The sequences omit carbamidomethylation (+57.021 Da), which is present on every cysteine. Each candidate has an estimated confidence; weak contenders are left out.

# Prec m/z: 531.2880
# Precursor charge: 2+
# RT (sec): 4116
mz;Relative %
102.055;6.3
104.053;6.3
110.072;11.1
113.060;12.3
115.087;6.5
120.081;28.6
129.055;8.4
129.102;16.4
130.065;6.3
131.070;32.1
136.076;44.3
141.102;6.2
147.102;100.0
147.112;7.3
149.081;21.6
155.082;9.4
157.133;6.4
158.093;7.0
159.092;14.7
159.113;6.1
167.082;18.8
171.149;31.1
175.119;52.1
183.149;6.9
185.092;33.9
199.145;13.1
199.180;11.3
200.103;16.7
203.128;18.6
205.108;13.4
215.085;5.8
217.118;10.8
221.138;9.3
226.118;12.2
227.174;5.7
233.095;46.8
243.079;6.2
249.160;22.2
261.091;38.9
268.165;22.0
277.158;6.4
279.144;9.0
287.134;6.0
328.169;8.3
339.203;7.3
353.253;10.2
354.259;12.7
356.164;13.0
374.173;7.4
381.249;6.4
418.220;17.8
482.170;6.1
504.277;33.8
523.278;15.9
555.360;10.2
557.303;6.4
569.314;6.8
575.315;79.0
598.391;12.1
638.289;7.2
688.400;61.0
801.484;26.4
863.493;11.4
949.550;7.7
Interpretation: EMILATVER, 0.99
Modified residues: none
Calculated mass: 1060.5587 Da
Error: +2.6 ppm
Share of listed intensity explained: 35%
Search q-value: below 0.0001
Protein: Nephrocystin 3-like N-terminal domain-containing protein (CHLRE_01g039500v5, A0A2K3E799)
Position in protein: 254-262
Order taken from the database: E1-M2, T6-E8
Peak labels: 102.055 [a(1)] | 104.053 [immonium M] | 158.093 [y(1)-NH3] | 175.119 [y(1)] | 233.095 [a(2)] | 243.079 [b(2)-H2O] | 261.091 [b(2)] | 287.134 [y(2)-NH3] | 356.164 [b(3)-H2O] | 374.173 [b(3)] | 504.277 [y(4)] | 557.303 [y(5)-H2O] | 575.315 [y(5)] | 688.400 [y(6)] | 801.484 [y(7)]

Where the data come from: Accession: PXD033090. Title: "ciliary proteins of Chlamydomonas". The sample was sourced from Chlamydomonas reinhardtii. The sample: strain: 21gr (CC-1690, mt+); genotype: wild type; material: cilia. The proteins underwent trypsin digestion. How were the spectra acquired? On Q Exactive HF, using HCD.